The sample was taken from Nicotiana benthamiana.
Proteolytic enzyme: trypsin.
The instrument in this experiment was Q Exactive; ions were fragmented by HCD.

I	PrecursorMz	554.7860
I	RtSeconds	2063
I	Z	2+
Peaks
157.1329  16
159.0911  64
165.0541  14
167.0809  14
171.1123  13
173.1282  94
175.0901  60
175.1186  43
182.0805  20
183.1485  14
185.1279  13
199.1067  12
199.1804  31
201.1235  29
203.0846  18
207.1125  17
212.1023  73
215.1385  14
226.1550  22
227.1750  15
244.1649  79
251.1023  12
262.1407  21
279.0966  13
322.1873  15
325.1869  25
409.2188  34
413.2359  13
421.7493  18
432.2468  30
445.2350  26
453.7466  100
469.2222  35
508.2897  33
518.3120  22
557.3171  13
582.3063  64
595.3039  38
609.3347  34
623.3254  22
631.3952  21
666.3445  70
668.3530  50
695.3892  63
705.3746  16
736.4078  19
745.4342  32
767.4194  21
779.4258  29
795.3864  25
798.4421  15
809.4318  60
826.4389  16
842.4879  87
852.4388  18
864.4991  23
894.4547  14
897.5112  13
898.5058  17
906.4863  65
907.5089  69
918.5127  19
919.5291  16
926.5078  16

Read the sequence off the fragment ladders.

The precursor appears at m/z 554.7860 with charge 2+; its neutral mass is 1107.557 Da.

Starting from water plus a proton (19.018), the y series reads from the C-terminus:
y1 175.1186: +156.1008 = R
y2 322.1873: +147.0687 = F
y3 469.2222: +147.0349 = M(+15.99)
y4 582.3063: +113.0841 = L/I
y5 695.3892: +113.0829 = L/I
y6 809.4318: +114.0426 = N
y7 906.4863: +97.0545 = P
Whole peptide (MH+) minus the last y ion: 202.08 = maybe A + M, or D + S, or T + T; order not shown

The steps fix [gap 202.08]PNLLM[Oxidation]FR, where a mass stands for residues that they leave open. L is written for L/I.

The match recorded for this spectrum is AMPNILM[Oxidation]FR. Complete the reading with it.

AM accounts for the 202.08 gap (calc. 202.078).
Peptide mass: 1107.557 Da (calculated).

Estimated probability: 99%
Peak labels: y(1) +R 175.1186 | y(2) +F 322.1873 | y(3) +M[Oxidation] 469.2222 | y(4) +L 582.3063 | y(5) +I 695.3892 | y(6) +N 809.4318 | y(7) +P 906.4863 | y(7)^2 453.7466 | b(2) +AM 203.0846 | y(4)-CH4SO 518.3120 | y(5)-CH4SO 631.3952 | y(6)-CH4SO 745.4342 | y(7)-CH4SO 842.4879 | y(7)-CH4SO^2 421.7493 | y(7)-NH3^2 445.2350 | b(6)-NH3 623.3254 | a(2) 175.0901 | internal-PNI 325.1869